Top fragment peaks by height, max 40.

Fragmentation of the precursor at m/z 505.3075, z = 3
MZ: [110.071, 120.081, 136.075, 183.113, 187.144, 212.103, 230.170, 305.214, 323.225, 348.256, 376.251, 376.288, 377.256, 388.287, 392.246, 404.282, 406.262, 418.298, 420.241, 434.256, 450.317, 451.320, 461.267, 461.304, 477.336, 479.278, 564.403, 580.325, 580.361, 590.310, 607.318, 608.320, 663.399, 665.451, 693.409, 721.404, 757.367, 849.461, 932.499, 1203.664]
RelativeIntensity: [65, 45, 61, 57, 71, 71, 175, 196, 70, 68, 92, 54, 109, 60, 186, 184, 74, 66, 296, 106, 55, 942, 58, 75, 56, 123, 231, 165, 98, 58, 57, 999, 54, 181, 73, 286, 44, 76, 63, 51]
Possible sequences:
* (+304.21)-SSELQTIK(+304.21) - 0.99
Theoretical neutral mass: 1512.9009 Da | Backbone bonds with an ion: 7 of 7 | Source protein: RNA-binding protein Raly (Raly, Q64012) | Taxon: Mus musculus | Precursor neutral mass: 1512.901 Da | Order not fixed by the main ion series: none
Fragment assignments: 305.214 -> intact tag, 392.246 -> b1+, 451.320 -> y1+, 461.267 -> b2-H2O+, 479.278 -> b2+, 564.403 -> y2+, 580.325 -> a3+, 590.310 -> b3-H2O+, 608.320 -> b3+, 665.451 -> y3+, 693.409 -> a4+, 721.404 -> b4+, 849.461 -> b5+, 932.499 -> b6-H2O+

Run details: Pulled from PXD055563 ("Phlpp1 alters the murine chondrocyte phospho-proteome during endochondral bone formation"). This sample is of Mus musculus origin. Conditions of this sample: material: chondrocytes; extract: total protein (unenriched); fraction: 05. The peptides result from digestion with trypsin. MS instrument: Orbitrap Fusion Lumos.